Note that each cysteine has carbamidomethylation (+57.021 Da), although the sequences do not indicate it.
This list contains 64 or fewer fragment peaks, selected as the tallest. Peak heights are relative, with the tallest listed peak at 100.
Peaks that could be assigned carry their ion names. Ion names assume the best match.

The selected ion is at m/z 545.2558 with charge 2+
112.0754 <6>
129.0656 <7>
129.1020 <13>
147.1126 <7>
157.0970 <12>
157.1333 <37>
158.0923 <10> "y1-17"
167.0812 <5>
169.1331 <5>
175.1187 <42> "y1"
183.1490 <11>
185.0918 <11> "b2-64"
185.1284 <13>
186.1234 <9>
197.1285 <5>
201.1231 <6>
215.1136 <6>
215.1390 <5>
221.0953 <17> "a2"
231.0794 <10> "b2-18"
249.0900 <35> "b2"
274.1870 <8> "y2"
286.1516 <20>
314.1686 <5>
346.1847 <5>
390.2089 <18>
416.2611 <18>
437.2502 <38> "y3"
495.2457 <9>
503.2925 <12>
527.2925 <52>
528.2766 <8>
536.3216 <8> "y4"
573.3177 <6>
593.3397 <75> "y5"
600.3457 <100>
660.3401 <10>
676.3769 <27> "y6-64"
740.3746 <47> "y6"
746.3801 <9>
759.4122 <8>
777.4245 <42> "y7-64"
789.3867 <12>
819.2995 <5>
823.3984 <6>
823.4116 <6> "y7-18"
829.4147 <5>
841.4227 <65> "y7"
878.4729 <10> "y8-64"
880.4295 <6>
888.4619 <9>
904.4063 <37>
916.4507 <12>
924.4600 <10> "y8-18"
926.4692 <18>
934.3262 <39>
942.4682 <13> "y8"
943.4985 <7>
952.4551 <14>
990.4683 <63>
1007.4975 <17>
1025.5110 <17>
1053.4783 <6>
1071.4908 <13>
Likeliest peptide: M(+15.99)TTM(+15.99)GVYVR
How sure: high
Calculated mass: 1088.4995 Da; Mass error: -2.2 ppm; Cleavages seen: 8 of 8; Stretches of unproven order: none

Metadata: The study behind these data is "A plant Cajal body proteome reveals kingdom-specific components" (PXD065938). Sample origin: Nicotiana benthamiana. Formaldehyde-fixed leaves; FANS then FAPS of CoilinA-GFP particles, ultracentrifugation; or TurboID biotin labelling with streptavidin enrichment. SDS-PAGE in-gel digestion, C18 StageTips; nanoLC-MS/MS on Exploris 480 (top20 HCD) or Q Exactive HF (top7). Sample details: material: leaf nuclear fractions and isolated Cajal bodies; extract: fluorescence-activated sorted nuclei and particles, crosslink reversed; method: label-free, Orbitrap Exploris 480, top20 HCD; pooled peak list. Proteins were digested with trypsin. Fragment m/z values are singly charged equivalents where a charge could be assigned, and as recorded otherwise.